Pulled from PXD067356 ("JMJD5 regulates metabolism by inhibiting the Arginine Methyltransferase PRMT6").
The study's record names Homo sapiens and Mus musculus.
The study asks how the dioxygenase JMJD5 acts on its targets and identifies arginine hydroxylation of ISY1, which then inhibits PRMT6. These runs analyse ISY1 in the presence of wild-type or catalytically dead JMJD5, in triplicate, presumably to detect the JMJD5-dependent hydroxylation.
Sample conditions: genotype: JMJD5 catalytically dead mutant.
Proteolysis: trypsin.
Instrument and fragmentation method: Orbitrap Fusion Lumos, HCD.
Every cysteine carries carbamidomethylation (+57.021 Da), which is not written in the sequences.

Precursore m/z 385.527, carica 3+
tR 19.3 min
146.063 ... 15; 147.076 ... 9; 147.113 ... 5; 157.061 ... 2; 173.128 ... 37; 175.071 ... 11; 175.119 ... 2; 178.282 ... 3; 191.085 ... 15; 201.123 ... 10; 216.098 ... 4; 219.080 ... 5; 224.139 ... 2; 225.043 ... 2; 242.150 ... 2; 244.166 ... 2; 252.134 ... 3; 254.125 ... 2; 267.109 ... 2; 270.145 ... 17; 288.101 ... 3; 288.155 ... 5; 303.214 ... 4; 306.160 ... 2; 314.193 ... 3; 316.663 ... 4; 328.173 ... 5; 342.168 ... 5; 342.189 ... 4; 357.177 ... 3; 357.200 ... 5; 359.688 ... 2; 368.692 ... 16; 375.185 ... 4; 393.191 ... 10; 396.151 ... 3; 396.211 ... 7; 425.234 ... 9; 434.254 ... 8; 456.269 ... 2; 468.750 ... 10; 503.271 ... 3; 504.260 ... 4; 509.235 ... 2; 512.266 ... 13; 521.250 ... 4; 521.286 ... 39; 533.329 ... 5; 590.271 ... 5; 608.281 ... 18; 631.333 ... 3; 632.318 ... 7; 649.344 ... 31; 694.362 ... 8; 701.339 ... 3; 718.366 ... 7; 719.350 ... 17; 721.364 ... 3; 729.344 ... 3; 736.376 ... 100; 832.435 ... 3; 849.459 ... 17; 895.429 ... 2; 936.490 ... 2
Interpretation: MSSLSQSMRK, high, 99%
PTMs: none
Theoretical neutral mass: 1153.5584 Da
Intensity explained: 76%
Cleavages seen: 9 of 9
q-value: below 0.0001
Source protein: Uveal autoantigen with coiled-coil domains and ankyrin repeats (UACA, Q9BZF9)
Order not fixed by the main ion series: none
Fragment ions: y6 (736.376), y4 (521.286), internal SL-CO (173.128), y5 (649.344), internal SSL-H2O (270.145), y7 (849.459), y6-NH3 (719.350), y6(2+) (368.692), a2 (191.085), y9(2+) (512.266), internal SS (175.071), internal SL (201.123), y8(2+) (468.750), y7(2+) (425.234), internal SS-CO (147.076), y3 (434.254), y6-H2O (718.366), y5-NH3 (632.318), y1 (147.113), b2 (219.080), internal SSL (288.155), y2 (303.214), internal SQ (216.098), internal SSLS (375.185), y5-NH3(2+) (316.663), y4-NH3 (504.260), b3-H2O (288.101), y5-H2O (631.333), y7-NH3 (832.435), y4-H2O (503.271), internal SS-H2O (157.061), y8 (936.490), y6-H2O(2+) (359.688)